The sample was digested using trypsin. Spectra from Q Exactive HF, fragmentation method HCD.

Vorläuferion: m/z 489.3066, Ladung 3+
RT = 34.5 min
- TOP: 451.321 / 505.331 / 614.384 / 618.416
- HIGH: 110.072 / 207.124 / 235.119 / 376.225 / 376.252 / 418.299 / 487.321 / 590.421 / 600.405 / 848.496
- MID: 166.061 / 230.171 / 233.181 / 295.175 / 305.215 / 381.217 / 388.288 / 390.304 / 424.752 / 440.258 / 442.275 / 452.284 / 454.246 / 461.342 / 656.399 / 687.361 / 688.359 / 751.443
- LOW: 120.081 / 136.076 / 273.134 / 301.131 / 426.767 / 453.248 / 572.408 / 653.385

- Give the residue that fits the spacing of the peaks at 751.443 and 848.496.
  Subtraction gives 97.053, which matches the residue mass of proline (P) (97.053).

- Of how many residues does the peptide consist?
  The peptide has 7 residues.

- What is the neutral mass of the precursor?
  By the relation M = (m/z − 1.00728) × 3, M is 1464.898 Da.

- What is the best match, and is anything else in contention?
    (tmtpro)-ISIPHYK(tmtpro) | 99%

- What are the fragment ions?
  618.416 b3 | 505.331 b2 | 614.384 y2 | 451.321 y1 | 110.072 immonium H | 235.119 int. PH | 418.299 b1 | 487.321 b2-18 | 600.405 b3-18 | 207.124 int. PH-28 | 590.421 a3 | 376.225 y3^2 | 848.496 y4 | 751.443 y3 | 305.215 whole tag | 390.304 a1 | 424.752 y4^2 | 301.131 int. HY | 136.076 immonium Y | 426.767 b5^2 | 273.134 int. HY-28

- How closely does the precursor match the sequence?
  m/z (calc) = 489.3056; error = +2.0 ppm.